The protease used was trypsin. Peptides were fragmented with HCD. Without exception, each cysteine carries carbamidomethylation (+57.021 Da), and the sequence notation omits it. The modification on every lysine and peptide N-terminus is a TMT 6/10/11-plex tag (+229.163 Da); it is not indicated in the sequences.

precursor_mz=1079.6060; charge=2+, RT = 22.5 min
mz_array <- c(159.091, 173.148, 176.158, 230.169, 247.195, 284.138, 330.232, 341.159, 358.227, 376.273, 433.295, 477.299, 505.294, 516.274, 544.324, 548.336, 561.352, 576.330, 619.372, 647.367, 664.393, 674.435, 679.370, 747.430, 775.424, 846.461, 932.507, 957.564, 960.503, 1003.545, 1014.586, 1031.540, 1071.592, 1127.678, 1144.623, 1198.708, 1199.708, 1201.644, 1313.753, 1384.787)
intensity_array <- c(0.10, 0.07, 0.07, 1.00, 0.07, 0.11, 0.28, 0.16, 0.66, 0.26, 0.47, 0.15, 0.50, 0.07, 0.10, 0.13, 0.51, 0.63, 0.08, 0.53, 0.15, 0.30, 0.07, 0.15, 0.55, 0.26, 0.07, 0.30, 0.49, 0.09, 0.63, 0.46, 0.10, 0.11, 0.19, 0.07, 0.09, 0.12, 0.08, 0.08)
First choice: QFAAQANAIGPWIQGK, probability 99%
Modified residues: only the fixed ones; Formula: C94[13C]8H158N24[15N]2O25; Theoretical neutral mass: 2157.2101 Da; Explained intensity: 93%; Cleavages seen: 14 of 15; Precursor neutral mass: 2157.197 Da; Order not fixed by the main ion series: P11-W12
Assigned peaks:
Imm-W	159.091
intact tag	230.169
int. PW	284.138
a1	330.232
int. GPW	341.159
b1	358.227
y1	376.273
y2	433.295
a2	477.299
b2	505.294
y3-NH3	544.324
a3	548.336
y3	561.352
b3	576.330
a4	619.372
b4	647.367
y4	674.435
a5	747.430
b5	775.424
b6	846.461
a7	932.507
y6	957.564
b7	960.503
a8	1003.545
y7	1014.586
b8	1031.540
y8	1127.678
b9	1144.623
y9	1198.708
y9 iso1	1199.708
b10	1201.644